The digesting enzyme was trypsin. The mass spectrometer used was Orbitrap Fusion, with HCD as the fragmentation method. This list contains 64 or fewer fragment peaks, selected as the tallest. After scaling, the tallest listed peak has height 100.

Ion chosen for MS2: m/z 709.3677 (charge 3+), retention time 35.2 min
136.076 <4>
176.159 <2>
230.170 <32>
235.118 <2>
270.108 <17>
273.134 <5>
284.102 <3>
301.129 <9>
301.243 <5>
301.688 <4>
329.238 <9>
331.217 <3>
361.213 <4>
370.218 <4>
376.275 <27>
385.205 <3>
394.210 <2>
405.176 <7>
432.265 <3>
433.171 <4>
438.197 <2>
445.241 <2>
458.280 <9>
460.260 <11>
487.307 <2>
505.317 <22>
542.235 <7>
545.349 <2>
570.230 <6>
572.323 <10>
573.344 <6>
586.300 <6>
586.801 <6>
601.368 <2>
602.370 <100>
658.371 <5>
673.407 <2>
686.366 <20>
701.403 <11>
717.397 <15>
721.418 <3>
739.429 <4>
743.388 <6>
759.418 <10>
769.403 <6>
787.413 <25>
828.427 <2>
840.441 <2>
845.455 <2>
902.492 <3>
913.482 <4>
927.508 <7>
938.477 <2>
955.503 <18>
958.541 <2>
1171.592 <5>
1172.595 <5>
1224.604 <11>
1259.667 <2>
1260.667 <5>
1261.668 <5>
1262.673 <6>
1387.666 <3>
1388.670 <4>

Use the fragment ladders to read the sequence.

The precursor at m/z 709.3677, charge 3+, has a neutral mass of 2125.081 Da.

y series (read from the C-terminus; start 19.018, water plus a proton):
y1 376.275: +357.257 = K(+229.16)
y2 505.317: +129.042 = E
y3 602.370: +97.053 = P
y4 739.429: +137.059 = H
y5 902.492: +163.063 = Y
y ion 1171.592: +269.100 = an unassigned stretch
Taking the last y ion from MH+ leaves 954.50 = an unassigned stretch

Reading the b ions from the N-terminus, with a proton (1.007) as the start:
b1 329.238: +328.231 = V with the terminal +229.16
b2 458.280: +129.042 = E
b3 572.323: +114.043 = N
b4 686.366: +114.043 = N
b5 787.413: +101.047 = T
b7 955.503: +168.090 = a gap that fits A + P (order open)
b ion 1224.604: +269.101 = an unassigned stretch
b ion 1387.666: +163.062 = Y

Putting the steps together: [TMT6plex]-VENNT(168.090 Da)(269.101 Da)YHPEK[TMT6plex]. This is not a full sequence.

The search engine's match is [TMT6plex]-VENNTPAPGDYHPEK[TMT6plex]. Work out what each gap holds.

168.090 = PA (calculated 168.090)
269.101 = PGD (calculated 269.101)
Its calculated mass is 2125.085 Da, and the precursor gives 2125.081.

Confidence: 99%
Peaks accounted for:
136.076: Y immonium
230.170: tag ion
235.118: internal HP
270.108: internal PGD
273.134: internal YH-CO
301.129: internal YH
301.243: a1+
301.688: y3++
329.238: b1+
361.213: y4-H2O++
370.218: y4++
376.275: y1+
433.171: internal PGDY
438.197: internal PAPGD
458.280: b2+
487.307: y2-H2O+
505.317: y2+
570.230: internal PGDYH
572.323: b3+
586.300: y8++
586.801: y8++ isotope
602.370: y3+
658.371: a4+
686.366: b4+
721.418: y4-H2O+
739.429: y4+
759.418: a5+
769.403: b5-H2O+
787.413: b5+
902.492: y5+
927.508: a7+
938.477: b7-NH3+
955.503: b7+
1171.592: y8+
1172.595: y8+ isotope
1224.604: b10+
1387.666: b11+
1388.670: b11+ isotope